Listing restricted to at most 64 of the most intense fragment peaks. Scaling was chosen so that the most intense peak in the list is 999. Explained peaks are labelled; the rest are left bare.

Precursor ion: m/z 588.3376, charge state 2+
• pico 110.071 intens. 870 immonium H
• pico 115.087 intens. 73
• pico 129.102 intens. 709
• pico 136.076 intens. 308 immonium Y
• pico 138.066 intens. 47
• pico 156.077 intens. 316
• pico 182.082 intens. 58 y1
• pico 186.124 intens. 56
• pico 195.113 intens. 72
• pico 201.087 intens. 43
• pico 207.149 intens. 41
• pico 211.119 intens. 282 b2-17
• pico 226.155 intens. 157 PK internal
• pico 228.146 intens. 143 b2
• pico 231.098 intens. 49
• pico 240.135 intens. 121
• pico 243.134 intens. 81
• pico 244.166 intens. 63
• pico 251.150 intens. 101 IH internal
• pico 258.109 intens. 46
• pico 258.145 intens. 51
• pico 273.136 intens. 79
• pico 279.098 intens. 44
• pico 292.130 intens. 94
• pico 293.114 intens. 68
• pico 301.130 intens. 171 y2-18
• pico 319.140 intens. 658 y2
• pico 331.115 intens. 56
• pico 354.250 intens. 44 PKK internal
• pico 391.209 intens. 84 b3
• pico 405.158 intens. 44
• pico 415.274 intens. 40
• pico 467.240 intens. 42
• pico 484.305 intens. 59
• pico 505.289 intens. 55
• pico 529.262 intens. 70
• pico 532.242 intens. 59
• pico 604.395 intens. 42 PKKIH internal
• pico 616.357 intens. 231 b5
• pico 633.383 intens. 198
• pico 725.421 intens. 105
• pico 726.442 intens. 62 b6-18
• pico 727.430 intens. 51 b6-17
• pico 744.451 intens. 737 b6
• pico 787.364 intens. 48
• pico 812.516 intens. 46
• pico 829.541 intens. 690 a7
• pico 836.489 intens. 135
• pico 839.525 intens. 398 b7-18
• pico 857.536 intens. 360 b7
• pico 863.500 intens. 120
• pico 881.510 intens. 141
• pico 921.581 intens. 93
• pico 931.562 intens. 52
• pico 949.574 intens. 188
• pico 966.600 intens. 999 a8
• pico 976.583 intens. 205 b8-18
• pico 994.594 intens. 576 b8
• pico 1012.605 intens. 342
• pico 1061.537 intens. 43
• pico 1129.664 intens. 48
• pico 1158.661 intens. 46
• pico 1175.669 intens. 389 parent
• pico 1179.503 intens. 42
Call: ARYPKKIHY
P(correct): 0.99
Calculated mass: 1174.6611 Da
Error: -0.4 ppm
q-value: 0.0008
Species: Homo sapiens
Order taken from the database: A1-R2, P4-K5

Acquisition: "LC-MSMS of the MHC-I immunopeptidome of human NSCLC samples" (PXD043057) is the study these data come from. Material from Homo sapiens was analysed. Conditions of this sample: material: lung tumor tissue; clinical group: non-small cell lung carcinoma; extract: MHC class I immunoprecipitation (W6/32), eluted peptides. The peptides were not produced by a protease digestion step. Source instrument: orbitrap.